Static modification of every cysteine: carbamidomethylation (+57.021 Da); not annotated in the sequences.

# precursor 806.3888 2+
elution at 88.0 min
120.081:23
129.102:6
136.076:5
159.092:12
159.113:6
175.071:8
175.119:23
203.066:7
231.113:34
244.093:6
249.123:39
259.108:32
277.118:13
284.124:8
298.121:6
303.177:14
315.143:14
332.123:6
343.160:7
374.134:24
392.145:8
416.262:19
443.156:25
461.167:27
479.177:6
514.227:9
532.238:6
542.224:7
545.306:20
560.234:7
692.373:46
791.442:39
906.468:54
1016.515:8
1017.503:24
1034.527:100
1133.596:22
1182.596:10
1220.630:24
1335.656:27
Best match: EFDSVQDVFELQR
Conf.: firm
Other contenders: none found
Calculated monoisotopic mass: 1610.7577 Da
Bond coverage: 11 of 12
Observed mass: 1610.763 Da
Ion assignments: 120.081: imm F | 175.071: DS-CO internal | 175.119: y1 | 203.066: DS internal | 244.093: QD internal | 249.123: a2 | 259.108: b2-H2O | 277.118: b2 | 303.177: y2 | 343.160: VQD internal | 374.134: b3-H2O | 392.145: b3 | 416.262: y3 | 461.167: b4-H2O | 479.177: b4 | 545.306: y4 | 560.234: b5-H2O | 692.373: y5 | 791.442: y6 | 906.468: y7 | 1016.515: y8-H2O | 1017.503: y8-NH3 | 1034.527: y8 | 1133.596: y9 | 1220.630: y10 | 1335.656: y11

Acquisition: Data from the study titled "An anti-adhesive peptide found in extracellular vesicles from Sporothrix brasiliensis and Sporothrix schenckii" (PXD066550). Sample: Sporothrix sp. Extracellular vesicles were isolated from two sporotrichosis agents, Sporothrix brasiliensis and Sporothrix schenckii, grown on solid medium, and their protein cargo was characterised by label-free proteomics to find shared and species-specific components. Three biological replicates per species were run, mostly in technical duplicate. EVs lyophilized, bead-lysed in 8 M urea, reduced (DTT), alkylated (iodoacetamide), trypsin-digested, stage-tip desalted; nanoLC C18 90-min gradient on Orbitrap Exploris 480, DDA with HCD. For digestion, trypsin was used. Fragment spectra were generated by HCD and measured on Orbitrap Exploris 480.